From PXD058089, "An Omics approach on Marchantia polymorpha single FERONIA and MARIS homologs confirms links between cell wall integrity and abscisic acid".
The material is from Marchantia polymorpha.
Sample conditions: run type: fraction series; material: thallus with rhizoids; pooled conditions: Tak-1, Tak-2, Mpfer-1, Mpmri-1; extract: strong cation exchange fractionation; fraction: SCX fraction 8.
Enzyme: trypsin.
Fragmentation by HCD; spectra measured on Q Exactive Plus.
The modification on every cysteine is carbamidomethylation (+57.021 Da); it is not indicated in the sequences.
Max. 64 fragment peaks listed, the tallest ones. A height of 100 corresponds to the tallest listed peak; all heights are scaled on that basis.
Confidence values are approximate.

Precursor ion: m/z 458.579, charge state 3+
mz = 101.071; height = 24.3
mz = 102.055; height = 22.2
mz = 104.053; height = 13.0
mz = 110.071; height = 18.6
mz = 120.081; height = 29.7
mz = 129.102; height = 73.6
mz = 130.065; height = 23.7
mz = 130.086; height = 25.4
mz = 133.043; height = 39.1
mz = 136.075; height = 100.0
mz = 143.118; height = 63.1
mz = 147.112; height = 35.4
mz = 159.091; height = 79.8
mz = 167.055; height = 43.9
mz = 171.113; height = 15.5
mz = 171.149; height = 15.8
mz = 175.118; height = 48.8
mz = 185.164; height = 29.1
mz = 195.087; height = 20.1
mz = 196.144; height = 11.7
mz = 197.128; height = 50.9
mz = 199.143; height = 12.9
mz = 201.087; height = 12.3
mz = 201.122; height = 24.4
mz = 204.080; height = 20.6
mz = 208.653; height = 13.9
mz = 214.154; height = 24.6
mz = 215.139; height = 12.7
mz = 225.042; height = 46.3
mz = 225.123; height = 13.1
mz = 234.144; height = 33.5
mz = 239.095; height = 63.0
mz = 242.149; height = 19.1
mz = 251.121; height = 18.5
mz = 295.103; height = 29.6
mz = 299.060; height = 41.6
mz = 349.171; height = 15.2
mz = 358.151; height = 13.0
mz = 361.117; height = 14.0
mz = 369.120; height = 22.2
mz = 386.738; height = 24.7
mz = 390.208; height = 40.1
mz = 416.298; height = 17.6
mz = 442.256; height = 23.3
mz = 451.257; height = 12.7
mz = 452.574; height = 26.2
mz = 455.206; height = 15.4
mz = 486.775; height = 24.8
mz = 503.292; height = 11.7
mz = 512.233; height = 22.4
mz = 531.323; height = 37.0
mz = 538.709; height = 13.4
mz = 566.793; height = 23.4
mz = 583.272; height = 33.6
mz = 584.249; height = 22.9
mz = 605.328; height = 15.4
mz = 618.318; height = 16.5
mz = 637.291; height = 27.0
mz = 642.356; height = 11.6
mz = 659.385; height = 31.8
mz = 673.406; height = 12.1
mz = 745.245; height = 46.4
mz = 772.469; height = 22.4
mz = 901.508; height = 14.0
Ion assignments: 101.071 a1 | 102.055 imm. E | 133.043 imm. C(cam) | 175.118 y1 | 208.653 y3++ | 214.154 a2 | 225.123 b2-NH3 | 242.149 b2 | 361.117 CAE internal | 386.738 y6++ | 416.298 y3 | 442.256 y7-H2O++ | 451.257 y7++ | 452.574 p-H2O+++ | 455.206 b4-H2O | 486.775 y8++ | 531.323 y4 | 566.793 y9++ | 584.249 b5-H2O | 642.356 y5-NH3 | 659.385 y5 | 772.469 y6 | 901.508 y7
Candidate: QLCAELQDLKR (99%)
Modified residues: only the fixed ones | Share of listed intensity explained: 30% | Bonds covered: 8 of 10 | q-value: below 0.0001 | Measured neutral mass: 1372.715 Da | Residues whose order the peaks leave open: Q1-L2, L9-K10